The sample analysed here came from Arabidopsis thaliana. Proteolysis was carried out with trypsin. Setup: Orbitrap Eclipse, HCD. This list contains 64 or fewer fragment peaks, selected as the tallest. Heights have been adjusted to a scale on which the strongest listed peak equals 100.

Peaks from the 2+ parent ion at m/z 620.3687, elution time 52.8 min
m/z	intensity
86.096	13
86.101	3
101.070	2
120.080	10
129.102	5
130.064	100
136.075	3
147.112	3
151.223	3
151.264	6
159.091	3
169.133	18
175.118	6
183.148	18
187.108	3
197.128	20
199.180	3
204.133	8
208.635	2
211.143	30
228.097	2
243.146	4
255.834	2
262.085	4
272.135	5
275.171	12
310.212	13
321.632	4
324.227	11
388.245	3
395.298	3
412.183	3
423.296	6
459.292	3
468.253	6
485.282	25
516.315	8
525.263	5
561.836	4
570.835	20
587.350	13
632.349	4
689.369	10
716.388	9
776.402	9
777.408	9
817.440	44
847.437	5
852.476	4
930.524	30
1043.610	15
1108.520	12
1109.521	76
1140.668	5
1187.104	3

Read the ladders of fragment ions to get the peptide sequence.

Precursor record: m/z 620.3687 | charge 2+ | neutral mass 1238.723 Da.

With water plus a proton (19.018) as the starting point, the y ladder from the C-terminus reads:
y1 147.112: +128.094 = K
y2 204.133: +57.021 = G
y3 275.171: +71.038 = A
y5 459.292: +184.121 = possibly A + L/I
y6 516.315: +57.023 = G
y7 587.350: +71.035 = A
y8 716.388: +129.038 = E
y9 817.440: +101.052 = T
y10 930.524: +113.084 = L/I
y11 1043.610: +113.086 = L/I
y12 1140.668: +97.058 = P
The whole peptide (MH+) lies 99.06 above the last y ion, matching V

b ladder, read from the N-terminal end, beginning with a proton (1.007):
b2 197.128: +196.121 = possibly P + V
b3 310.212: +113.084 = L/I
b4 423.296: +113.084 = L/I
b 852.476: +429.180 = unidentified residues

The complement of y 459.292 lies 71.03 from b 852.476: A
The complement of y 275.171 lies 113.09 from b 852.476: L/I

matched_peptide = VPLLTEAGAIAGK; calculated_mass = 1238.723 Da. These steps cannot tell L from I.

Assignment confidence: 0.99
Peak assignments:
y(9) 817.440
y(10) 930.524
b(2) 197.128
y(12)^2+ 570.835
a(2) 169.133
y(11) 1043.610
b(3) 310.212
y(7) 587.350
imm. L/I 86.096
y(3) 275.171
int. PLL 324.227
y(8) 716.388
y(2) 204.133
y(6) 516.315
b(4) 423.296
y(1)-H2O 129.102
y(12) 1140.668
b(9) 852.476
y(5) 459.292
y(1) 147.112
a(4) 395.298
y(2)-NH3 187.108